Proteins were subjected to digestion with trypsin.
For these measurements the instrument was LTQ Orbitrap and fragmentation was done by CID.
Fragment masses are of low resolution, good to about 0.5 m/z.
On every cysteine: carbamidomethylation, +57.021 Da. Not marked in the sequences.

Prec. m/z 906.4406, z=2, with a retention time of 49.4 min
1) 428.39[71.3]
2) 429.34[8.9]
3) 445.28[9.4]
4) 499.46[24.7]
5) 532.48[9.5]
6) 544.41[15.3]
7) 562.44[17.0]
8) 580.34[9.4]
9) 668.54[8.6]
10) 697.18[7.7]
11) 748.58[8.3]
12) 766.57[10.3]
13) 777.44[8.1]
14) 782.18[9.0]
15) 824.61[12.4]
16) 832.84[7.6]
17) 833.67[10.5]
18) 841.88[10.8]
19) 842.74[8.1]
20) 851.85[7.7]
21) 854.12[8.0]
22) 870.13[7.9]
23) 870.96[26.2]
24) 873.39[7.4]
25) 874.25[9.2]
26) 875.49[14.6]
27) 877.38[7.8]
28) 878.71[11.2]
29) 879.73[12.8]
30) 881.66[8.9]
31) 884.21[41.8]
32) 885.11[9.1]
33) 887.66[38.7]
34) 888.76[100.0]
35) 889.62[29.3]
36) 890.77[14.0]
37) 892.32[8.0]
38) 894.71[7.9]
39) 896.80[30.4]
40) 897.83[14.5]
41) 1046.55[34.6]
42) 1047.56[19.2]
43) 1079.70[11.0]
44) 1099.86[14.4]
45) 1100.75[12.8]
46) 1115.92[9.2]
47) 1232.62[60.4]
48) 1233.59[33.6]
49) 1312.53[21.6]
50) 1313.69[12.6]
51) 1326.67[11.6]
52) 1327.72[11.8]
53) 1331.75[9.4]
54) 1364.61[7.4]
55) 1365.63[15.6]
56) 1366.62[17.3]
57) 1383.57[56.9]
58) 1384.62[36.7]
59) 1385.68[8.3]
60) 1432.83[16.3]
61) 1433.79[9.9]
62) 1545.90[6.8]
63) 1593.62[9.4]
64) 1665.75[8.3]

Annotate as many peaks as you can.
875.49  y8
1046.55  y10 +GN
1232.62  y11 +W
1331.75  y12 +V
1432.83  y13 +T
1545.90  y14 +L
841.88  y15++ +H
580.34  b5
766.57  b6 +W
1665.75  b15
832.84  y15-H2O++
562.44  b5-H2O
748.58  b6-H2O
1047.56  y10 iso1
1233.59  y11 iso1

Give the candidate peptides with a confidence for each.
- EHLTVWGNANSEIVDK	90%

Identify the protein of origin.
Lysophospholipase D GDPD1 (Gdpd1, Q9CRY7), residues 173 to 188.

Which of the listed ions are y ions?
y8, y10, y11, y12, y13, y14 and y15.